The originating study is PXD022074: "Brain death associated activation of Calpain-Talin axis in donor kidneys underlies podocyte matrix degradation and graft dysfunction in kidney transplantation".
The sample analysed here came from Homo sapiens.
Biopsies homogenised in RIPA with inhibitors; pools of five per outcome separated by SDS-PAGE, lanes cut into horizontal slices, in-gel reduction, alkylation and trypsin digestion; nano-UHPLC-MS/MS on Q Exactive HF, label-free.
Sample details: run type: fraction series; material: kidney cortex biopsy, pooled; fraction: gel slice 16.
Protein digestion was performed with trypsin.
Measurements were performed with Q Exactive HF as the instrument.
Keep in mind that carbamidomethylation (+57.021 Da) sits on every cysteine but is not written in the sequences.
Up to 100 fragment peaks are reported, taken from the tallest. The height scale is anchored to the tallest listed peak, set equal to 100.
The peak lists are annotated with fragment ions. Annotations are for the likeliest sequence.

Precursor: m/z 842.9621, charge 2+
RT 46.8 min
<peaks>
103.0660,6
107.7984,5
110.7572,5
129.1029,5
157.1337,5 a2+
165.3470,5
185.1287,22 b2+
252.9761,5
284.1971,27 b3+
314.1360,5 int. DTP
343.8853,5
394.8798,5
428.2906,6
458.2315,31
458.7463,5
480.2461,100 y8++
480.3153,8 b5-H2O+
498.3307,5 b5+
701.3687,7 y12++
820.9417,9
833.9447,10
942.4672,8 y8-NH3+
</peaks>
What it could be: {"ALVITLDTPVCGNRR": "high"}
Modifications: only the fixed ones; Chemical formula: C71H125N23O22S; Calculated monoisotopic mass: 1683.9090 Da; Mass error: +0.4 ppm; Matched intensity: 65%; Protein's organism: Homo sapiens; Neutral mass: 1683.910 Da